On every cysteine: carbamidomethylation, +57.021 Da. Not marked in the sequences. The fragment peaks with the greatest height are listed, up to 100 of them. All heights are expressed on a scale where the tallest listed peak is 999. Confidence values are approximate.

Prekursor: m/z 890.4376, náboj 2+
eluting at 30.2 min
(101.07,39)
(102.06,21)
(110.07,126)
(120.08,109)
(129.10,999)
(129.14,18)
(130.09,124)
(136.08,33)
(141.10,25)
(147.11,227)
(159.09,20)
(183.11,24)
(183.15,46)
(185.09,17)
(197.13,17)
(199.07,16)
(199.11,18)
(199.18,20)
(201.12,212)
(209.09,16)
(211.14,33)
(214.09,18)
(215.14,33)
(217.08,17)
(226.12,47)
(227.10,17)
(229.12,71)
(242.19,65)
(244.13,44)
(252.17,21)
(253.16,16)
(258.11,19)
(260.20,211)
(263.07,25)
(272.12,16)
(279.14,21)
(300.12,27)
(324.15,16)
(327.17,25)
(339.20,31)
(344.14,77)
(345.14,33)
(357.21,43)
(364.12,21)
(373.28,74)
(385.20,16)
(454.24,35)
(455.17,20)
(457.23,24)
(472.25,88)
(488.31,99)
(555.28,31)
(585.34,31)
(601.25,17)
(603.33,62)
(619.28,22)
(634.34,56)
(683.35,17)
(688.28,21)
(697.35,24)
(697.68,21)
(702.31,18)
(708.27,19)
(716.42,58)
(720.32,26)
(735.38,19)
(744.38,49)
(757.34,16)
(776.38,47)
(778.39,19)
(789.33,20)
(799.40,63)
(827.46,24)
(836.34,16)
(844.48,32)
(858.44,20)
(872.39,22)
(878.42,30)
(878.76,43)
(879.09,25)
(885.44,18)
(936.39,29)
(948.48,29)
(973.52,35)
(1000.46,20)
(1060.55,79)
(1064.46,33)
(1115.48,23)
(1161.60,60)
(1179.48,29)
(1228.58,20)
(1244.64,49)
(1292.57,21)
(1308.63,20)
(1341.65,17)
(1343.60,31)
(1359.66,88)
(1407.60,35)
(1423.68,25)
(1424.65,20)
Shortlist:
1. DLKDM(+15.99)TSEQLDDILK [0.99]
Mods: oxidation on M5 | Formula: C74H126N18O30S | From protein: Sodium/potassium-transporting ATPase subunit alpha-1 (ATP1A1, P05023) | Protein positions: 669-683 | Protein's organism: Homo sapiens | Measured neutral mass: 1778.861 Da | Order not fixed by the main ion series: D1-L2
Fragment matches:
101.07 imm. Q
102.06 imm. E
129.10 y1-H2O
130.09 y1-NH3
147.11 y1
201.12 a2
229.12 b2
242.19 y2-H2O
260.20 y2
339.20 b3-H2O
344.14 int LDD
345.14 int SEQ
357.21 b3
364.12 int DM(+15.99)T
373.28 y3
454.24 b4-H2O
457.23 int LDDI
472.25 b4
488.31 y4
555.28 b5-CH4SO
603.33 y5
619.28 b5
702.31 b6-H2O
716.42 y6
720.32 b6
744.38 y13-CH4SO²⁺
776.38 y13²⁺
827.46 y7-NH3
844.48 y7
858.44 precursor-CH4SO²⁺
936.39 b8
973.52 y8
1000.46 b9-CH4SO
1060.55 y9
1064.46 b9
1161.60 y10
1244.64 y11-CH4SO
1292.57 b11
1308.63 y11
1343.60 b12-CH4SO
1359.66 y12-CH4SO
1407.60 b12
1423.68 y12

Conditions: This one is from Homo sapiens. HLA-DQ was affinity purified with anti-DQ antibody SPV-L3, and peptides were acid eluted and desalted on C18 tips. Analysis used nano-LC on a PepMap C18 15 cm column with a 45 min gradient, Q Exactive data-dependent MS/MS, and MaxQuant label-free quantification. Experimental condition: strain: EBV-transformed B-lymphoblastoid cell line; material: cells; medium: RPMI with 10% fetal calf serum; extract: HLA-DQ bound peptides, anti-DQ affinity purification and acid elution; method: nano-LC C18, Q Exactive data-dependent acquisition, positive mode. The fragmentation method was HCD.